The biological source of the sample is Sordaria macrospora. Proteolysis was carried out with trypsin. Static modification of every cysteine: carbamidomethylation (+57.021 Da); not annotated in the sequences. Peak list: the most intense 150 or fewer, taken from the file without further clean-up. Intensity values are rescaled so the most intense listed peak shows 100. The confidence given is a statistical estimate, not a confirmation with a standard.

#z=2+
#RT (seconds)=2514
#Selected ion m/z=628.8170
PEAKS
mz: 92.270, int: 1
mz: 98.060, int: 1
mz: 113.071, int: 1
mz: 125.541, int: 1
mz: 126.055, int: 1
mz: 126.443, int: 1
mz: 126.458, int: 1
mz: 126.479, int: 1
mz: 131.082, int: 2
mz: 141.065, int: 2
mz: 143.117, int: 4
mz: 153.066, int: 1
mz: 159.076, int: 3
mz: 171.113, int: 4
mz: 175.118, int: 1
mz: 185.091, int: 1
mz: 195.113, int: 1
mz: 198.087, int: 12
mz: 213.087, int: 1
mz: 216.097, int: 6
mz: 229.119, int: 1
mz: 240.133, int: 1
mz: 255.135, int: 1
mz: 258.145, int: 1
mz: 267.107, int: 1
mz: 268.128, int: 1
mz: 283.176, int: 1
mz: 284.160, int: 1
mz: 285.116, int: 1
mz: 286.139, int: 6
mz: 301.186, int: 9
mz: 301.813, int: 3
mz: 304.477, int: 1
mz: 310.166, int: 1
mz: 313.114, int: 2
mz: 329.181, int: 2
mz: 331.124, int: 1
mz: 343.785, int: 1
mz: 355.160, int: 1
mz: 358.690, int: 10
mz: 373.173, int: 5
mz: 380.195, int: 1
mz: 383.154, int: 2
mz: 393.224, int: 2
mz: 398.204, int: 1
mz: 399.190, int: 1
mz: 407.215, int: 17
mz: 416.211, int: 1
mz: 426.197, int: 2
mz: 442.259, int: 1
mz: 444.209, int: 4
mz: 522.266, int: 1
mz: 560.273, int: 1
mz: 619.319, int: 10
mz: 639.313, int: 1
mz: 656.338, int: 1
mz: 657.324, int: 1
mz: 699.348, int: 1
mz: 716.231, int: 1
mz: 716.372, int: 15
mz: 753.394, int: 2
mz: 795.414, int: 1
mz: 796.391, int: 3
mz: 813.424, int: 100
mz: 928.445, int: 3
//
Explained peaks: y1 = 175.118, y3 = 393.224, y4 = 522.266, y5 = 619.319, y6 = 716.372, y6 2+ = 358.690, y7 = 813.424, y7 2+ = 407.215, y8 = 928.445, b2 = 159.076, b3 = 216.097, b4 = 329.181, b5 = 444.209, y6-NH3 = 699.348, y7-H2O = 795.414, y7-NH3 = 796.391, b2-H2O = 141.065, b3-H2O = 198.087, b5-H2O = 426.197, a2 = 131.082, a4 = 301.186, a5 = 416.211, int GL-CO = 143.117, int GL = 171.113, int DP-CO = 185.091, int PP = 195.113, int DP = 213.087, int LD = 229.119, int SGL-H2O = 240.133, int SGL = 258.145, int GLD = 286.139, int SGLD = 373.173, int PPPEFA = 639.313
Candidates: {"ASGLDPPPEFAR": 0.99}
PTMs: none
Chemical formula: C56H85N15O18
Monoisotopic mass: 1255.6197 Da
Mass error: -0.2 ppm
Intensity explained: 90%
Bonds covered: 9 of 11
Protein: Cytochrome P450 55A2 (SMACR_06378, A0A8S8ZM84)
Protein positions: 55-66
Organism: Sordaria macrospora
Order taken from the database: A1-S2, F10-A11